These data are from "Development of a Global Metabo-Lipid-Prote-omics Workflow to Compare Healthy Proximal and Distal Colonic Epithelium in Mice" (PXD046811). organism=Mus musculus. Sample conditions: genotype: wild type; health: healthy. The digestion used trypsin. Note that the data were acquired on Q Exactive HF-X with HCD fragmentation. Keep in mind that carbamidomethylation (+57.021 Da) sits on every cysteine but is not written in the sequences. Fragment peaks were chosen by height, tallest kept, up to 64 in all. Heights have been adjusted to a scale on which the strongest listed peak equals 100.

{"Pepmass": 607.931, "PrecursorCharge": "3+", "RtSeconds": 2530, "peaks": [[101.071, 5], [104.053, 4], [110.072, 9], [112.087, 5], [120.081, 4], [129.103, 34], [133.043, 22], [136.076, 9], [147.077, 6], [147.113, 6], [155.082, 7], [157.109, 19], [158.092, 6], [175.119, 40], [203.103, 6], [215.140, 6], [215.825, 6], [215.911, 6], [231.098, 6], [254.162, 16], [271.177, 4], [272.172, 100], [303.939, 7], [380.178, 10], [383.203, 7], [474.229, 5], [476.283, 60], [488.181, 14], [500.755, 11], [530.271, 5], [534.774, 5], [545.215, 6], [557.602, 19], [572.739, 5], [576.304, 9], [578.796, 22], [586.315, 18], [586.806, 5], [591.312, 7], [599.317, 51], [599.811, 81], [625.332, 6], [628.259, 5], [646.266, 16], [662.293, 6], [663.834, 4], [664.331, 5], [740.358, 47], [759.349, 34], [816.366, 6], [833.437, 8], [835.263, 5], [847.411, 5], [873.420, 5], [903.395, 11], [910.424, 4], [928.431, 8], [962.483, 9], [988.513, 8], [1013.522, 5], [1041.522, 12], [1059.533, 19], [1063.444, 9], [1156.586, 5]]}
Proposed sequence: KEDGDTICSGPGMSDPR (prob. 99%)
PTMs: only the fixed ones | Chemical formula: C71H116N22O30S2 | Calculated monoisotopic mass: 1820.7669 Da | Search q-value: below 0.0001 | From protein: CLIP-associating protein 2 (Clasp2, Q8BRT1) | Residues: 961-977 | Taxon: Mus musculus | Residues the ladder does not order: K1-D5, G12-M13, S14-D15
Peak assignments:
104.053: Imm-M
112.087: Imm-R-NH3
133.043: Imm-C(cam)
157.109: y1-H2O
158.092: y1-NH3
175.119: y1
254.162: y2-H2O
272.172: y2
380.178: b7^2
474.229: y4
488.181: internal-PGMSD
545.215: b5
628.259: b6-H2O
646.266: b6
662.293: y6
759.349: b7
816.366: y8
903.395: y9
1063.444: b10